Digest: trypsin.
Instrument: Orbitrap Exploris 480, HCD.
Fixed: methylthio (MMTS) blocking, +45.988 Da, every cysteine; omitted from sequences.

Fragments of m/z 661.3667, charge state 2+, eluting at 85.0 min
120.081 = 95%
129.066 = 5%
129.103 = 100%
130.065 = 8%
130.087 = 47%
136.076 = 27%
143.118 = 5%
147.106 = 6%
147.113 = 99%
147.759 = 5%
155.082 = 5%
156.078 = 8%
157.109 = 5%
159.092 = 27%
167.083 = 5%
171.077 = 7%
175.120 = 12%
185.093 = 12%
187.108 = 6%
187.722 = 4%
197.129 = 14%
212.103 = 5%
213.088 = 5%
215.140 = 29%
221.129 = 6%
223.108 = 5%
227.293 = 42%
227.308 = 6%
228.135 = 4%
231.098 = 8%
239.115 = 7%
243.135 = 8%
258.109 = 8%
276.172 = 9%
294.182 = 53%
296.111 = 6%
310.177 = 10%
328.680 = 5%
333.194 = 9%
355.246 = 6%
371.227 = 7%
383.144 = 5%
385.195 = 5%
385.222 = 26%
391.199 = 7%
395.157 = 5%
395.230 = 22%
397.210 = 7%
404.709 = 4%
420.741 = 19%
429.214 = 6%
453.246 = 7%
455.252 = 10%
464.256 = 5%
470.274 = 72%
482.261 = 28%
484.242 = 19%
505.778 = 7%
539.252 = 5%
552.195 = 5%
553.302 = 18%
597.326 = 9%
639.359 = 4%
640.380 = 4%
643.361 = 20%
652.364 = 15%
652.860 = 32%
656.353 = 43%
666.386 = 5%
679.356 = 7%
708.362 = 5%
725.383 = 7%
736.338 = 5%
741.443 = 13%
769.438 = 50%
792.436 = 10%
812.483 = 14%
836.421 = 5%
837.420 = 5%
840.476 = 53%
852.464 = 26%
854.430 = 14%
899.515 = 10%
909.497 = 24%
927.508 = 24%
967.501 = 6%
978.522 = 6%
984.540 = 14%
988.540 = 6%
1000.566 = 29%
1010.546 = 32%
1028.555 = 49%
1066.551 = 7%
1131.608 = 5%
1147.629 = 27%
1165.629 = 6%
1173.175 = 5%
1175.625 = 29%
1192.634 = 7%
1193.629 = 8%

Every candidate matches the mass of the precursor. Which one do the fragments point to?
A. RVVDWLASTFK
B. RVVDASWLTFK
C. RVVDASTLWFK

Answer A: RVVDWLASTFK. A count of matched b and y ions gives 21 for A, 14 for B and 11 for C.

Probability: 0.99
Annotated peaks: 147.113 y1 +K; 294.182 y2 +F; 395.230 y3 +T; 482.261 y4 +S; 553.302 y5 +A; 666.386 y6 +L; 852.464 y7 +W; 1066.551 y9 +VD; 1165.629 y10 +V; 355.246 b3 +RVV; 470.274 b4 +D; 656.353 b5 +W; 328.680 b5^2+; 769.438 b6 +L; 385.222 b6^2+; 840.476 b7 +A; 420.741 b7^2+; 927.508 b8 +S; 464.256 b8^2+; 1028.555 b9 +T; 1175.625 b10 +F; 129.103 y1-H2O; 130.087 y1-NH3; 276.172 y2-H2O; 453.246 b4-NH3; 909.497 b8-H2O; 455.252 b8-H2O^2+; 1010.546 b9-H2O; 505.778 b9-H2O^2+; 741.443 a6; 812.483 a7; 899.515 a8; 1000.566 a9; 1147.629 a10; 652.364 prec-H2O^2+; 652.860 prec-NH3^2+; 120.081 imm F; 159.092 imm W